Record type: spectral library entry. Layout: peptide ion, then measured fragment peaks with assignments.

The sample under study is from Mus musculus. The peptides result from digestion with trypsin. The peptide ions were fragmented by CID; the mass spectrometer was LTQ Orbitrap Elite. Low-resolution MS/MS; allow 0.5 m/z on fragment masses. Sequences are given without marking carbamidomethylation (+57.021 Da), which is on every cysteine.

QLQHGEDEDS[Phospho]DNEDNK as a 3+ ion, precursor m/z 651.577
[
261.1/5% (y2)
376.1/4% (y3)
395.9/4%
459.9/3%
505.2/2% (y4)
508.8/4%
517.8/6%
526.6/3%
544.3/3%
552.5/3%
574.2/4%
581.9/4%
585.4/5%
586.9/4%
593.5/5%
594.4/15%
595.3/3%
596.5/3%
599.3/3%
601.9/45%
603.0/33%
603.7/9%
607.4/25%
608.5/5%
610.9/2%
613.2/100%
614.1/21%
615.2/2%
616.3/2%
618.9/50%
619.6/20%
620.3/5%
621.8/5%
622.8/3%
626.2/4%
628.3/6%
629.2/2%
630.8/7%
632.4/3%
633.4/4%
634.5/20%
635.2/4%
637.2/3%
638.3/3%
639.9/50%
640.7/20%
641.9/24%
642.9/20%
643.7/6%
667.4/3%
676.1/3%
780.5/5%
789.1/5%
790.0/3%
791.2/4%
792.4/3%
837.8/14% (b14-H2O++)
838.8/4%
846.9/6%
847.9/4%
895.5/4%
901.3/4% (y7)
904.4/5%
920.4/2%
]
How sure: very strong

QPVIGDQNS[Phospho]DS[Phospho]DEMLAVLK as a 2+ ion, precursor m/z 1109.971
[
359.4/12% (y3)
430.3/10% (y4)
543.5/5% (y5)
544.3/7%
803.4/6% (y7)
804.8/8%
891.2/6%
891.9/9%
899.1/36% (y16-H3PO4++)
899.9/5%
901.2/9%
904.5/5%
916.7/8%
922.5/8%
939.0/7% (y16-H2O++)
948.0/70% (y16++)
948.8/10%
995.4/5%
997.7/7% (y17++)
1003.5/9%
1011.9/12%
1012.5/7%
1014.8/7%
1024.8/22%
1036.9/5%
1043.2/6%
1044.1/16%
1045.1/8%
1051.0/6%
1052.3/100%
1053.1/55%
1054.2/7%
1057.4/25%
1061.1/66% (parent-H3PO4++)
1061.9/31%
1069.7/16%
1077.1/10%
1078.0/9%
1080.1/6%
1082.1/17%
1083.4/6%
1085.5/16% (y9)
1086.3/10%
1092.1/33%
1092.8/17%
1093.4/11%
1097.4/5%
1129.4/8%
1132.9/14%
1133.8/6%
1253.3/9%
1258.7/16%
1367.8/5%
1387.6/6%
1561.6/6%
1592.3/5%
1675.5/7%
1676.5/6%
1746.5/7%
1781.5/6% (y15)
1782.5/9%
1843.6/10% (b16-NH3)
1844.5/9% (b16-NH3 isotope)
1943.6/6%
]
How sure: very strong

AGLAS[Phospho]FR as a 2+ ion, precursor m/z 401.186
[
131.0/2%
133.0/1%
175.0/3% (y1)
208.1/1%
217.1/1%
225.0/7%
242.1/33% (b3)
243.1/3%
251.1/1%
295.1/2%
310.3/1%
313.2/5% (b4)
322.2/7% (y2)
329.2/2%
335.7/2%
343.4/4%
344.5/7%
345.2/2%
352.2/100% (parent-H3PO4++)
353.1/2%
356.4/2%
357.2/1%
362.1/1%
363.0/4%
368.3/2%
376.6/4%
378.5/3%
382.1/17% (b5-H3PO4)
383.4/9%
384.1/4%
388.9/2%
389.8/2%
391.3/3%
392.7/25%
393.8/1%
394.8/2%
409.1/3%
435.6/2%
441.6/2%
442.5/2%
447.4/1%
462.2/20% (y4-H3PO4)
463.2/6% (y4-H3PO4 isotope)
468.1/1%
479.9/4%
489.2/3% (y3)
491.4/2%
528.4/2%
529.3/1%
537.3/1%
548.4/1%
558.3/4%
560.1/60% (y4)
561.1/10% (y4 isotope)
670.3/1%
671.2/2%
688.3/3%
689.3/1%
]
How sure: strong